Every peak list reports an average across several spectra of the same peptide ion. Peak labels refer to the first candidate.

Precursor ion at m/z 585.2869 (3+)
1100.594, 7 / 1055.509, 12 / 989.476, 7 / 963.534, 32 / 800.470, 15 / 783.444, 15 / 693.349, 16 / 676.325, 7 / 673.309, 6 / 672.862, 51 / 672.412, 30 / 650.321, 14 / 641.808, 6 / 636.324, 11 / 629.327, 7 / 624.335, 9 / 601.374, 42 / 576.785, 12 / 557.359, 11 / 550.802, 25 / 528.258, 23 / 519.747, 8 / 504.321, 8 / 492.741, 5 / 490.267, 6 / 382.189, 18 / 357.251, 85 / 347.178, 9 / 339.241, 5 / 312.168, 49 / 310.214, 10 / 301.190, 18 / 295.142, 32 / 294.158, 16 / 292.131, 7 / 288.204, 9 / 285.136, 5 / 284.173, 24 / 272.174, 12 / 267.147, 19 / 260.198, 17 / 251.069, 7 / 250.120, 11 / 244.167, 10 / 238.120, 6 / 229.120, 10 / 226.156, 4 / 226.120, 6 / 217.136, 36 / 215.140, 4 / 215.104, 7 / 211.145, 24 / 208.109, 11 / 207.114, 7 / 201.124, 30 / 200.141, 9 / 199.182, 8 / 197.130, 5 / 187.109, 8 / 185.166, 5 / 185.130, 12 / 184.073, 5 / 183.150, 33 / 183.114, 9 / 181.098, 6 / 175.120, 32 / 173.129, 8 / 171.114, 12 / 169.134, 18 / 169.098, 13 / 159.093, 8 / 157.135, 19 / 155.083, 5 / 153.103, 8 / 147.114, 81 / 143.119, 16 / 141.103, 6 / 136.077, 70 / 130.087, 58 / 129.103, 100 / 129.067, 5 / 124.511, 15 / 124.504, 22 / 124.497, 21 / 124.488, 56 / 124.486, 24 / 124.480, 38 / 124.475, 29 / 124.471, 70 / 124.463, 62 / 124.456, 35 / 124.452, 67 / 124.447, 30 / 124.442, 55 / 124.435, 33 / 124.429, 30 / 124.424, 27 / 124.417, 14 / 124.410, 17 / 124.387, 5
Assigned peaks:
147.114,y1 +K
260.198,y2 +L
357.251,y3 +P
504.321,y4 +F
601.374,y5 +P
301.190,y5++
672.412,y6 +A
800.470,y7 +Q
963.534,y8 +Y
1100.594,y9 +H
550.802,y9++
624.335,y10++ +F
672.862,y11++ +P
129.103,y1-H2O
130.087,y1-NH3
339.241,y3-H2O
783.444,y7-NH3
184.073,b2-H3PO4
312.168,b3-H3PO4
693.349,b6-H3PO4
347.178,b6-H3PO4++
492.741,b8-H3PO4++
1055.509,b9-H3PO4
528.258,b9-H3PO4++
576.785,b10-H3PO4++
650.321,b11-H3PO4++
382.189,internal PFH
673.309,internal PFHYQ
136.077,Y immonium
Proposed sequence: S(ph)NKPFHYQAPFPLK
P(correct): 0.99
PTMs: phosphorylation on S1
Molecular formula: C81H117N20O22P
Calculated monoisotopic mass: 1752.8389 Da
Intensity explained: 40%
Bonds covered: 11 of 13
Species: Escherichia coli
Order taken from the database: S1-K3

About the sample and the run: Species sampled: Escherichia coli. The data were collected using HCD fragmentation.